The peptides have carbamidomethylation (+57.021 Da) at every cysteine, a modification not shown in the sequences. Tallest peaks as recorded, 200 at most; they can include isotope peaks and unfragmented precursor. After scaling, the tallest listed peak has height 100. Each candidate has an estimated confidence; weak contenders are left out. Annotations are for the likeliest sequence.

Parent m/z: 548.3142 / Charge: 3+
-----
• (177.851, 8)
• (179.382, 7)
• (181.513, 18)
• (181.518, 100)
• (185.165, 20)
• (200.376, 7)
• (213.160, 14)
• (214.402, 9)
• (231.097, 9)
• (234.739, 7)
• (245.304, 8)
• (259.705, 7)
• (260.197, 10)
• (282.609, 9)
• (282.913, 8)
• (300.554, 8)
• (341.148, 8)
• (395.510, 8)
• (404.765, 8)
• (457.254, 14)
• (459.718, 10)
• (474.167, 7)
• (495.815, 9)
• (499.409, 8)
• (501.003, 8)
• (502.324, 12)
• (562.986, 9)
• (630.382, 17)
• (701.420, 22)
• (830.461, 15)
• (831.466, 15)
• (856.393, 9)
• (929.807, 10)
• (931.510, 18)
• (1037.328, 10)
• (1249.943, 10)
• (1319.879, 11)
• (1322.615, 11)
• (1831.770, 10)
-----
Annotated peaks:
- y2 +LK, 260.197
- y4 +EL, 502.324
- y5 +Q, 630.382
- y6 +A, 701.420
- y7 +E, 830.461
- y8 +T, 931.510
- b2 +LV, 213.160
- y8-H2O++, 457.254
- a2, 185.165
- y7 isotope, 831.466
Rank 1: LVELGSLTEAQELLK
Estimated probability: 99%
Chemical formula: C73H127N17O25
Precursor mass error: +1.1 ppm
Intensity explained: 31%
Precursor neutral mass: 1641.921 Da
Residues whose order the peaks leave open: L1-V2, E3-L7, E12-L13, L14-K15

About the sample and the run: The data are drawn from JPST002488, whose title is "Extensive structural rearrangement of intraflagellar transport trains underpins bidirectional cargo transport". The sample analysed here came from Chlamydomonas reinhardtii. Recorded for this sample: strain: CC-4422 (dhc1b-3, mt+); genotype: dhc1b-3 temperature-sensitive dynein-2 heavy chain mutant; material: cilia; treatment: 34 °C for 10 hours, in situ DSSO cross-linking; medium: Tris-acetate-phosphate (TAP); extract: DSSO cross-linked peptides, size exclusion chromatography fraction; fraction: SEC C4. Digestion was done with trypsin. Which instrument? Orbitrap Eclipse.